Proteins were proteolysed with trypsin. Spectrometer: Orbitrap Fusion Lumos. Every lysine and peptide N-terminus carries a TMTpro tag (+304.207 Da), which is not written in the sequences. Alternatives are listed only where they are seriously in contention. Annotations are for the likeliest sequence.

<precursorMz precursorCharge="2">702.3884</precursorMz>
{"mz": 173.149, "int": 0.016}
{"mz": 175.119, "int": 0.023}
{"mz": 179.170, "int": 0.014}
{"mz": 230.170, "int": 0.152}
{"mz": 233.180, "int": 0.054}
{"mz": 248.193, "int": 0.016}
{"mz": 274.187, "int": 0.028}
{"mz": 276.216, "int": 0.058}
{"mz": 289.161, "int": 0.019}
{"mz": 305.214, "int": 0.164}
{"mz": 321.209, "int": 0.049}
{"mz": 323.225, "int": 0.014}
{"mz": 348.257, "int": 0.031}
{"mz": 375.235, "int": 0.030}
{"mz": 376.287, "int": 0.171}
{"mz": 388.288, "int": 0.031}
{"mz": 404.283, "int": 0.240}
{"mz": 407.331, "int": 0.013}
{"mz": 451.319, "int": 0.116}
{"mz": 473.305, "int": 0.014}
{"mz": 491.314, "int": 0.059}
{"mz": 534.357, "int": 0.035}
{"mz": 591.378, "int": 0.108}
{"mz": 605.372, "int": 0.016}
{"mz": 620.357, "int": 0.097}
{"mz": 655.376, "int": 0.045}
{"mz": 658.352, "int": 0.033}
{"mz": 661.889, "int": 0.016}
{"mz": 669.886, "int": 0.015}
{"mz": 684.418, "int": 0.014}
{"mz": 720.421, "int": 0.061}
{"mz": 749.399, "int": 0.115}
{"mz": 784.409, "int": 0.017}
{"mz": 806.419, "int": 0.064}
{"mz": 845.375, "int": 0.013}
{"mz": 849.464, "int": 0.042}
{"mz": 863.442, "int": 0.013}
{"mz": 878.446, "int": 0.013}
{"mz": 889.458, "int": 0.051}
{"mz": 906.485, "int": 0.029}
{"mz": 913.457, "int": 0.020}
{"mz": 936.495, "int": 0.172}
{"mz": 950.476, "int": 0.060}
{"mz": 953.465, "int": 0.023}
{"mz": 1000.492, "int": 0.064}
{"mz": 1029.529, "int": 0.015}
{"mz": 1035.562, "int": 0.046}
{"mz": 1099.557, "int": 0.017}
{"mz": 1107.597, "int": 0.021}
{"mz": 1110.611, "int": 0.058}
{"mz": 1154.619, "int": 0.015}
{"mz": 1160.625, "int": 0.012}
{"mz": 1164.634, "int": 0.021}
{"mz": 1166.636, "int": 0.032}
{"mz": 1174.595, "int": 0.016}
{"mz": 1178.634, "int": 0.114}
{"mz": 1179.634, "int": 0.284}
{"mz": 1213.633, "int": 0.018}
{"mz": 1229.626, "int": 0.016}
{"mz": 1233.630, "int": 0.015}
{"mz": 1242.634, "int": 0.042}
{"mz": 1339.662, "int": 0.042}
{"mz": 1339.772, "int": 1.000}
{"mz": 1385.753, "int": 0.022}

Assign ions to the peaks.
cleaved tag	305.214
a1	376.287
b1	404.283
y1	451.319
b2-H2O	473.305
b2	491.314
y2-CH4SO	534.357
y3-CH4SO	591.378
b3	620.357
y3	655.376
y4-CH4SO	720.421
b4	749.399
b5	806.419
y5-CH4SO	849.464
b6-CH4SO	889.458
y5	913.457
y6-CH4SO	936.495
y6	1000.492

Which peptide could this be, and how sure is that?
VSEEGM(ox)K - 99%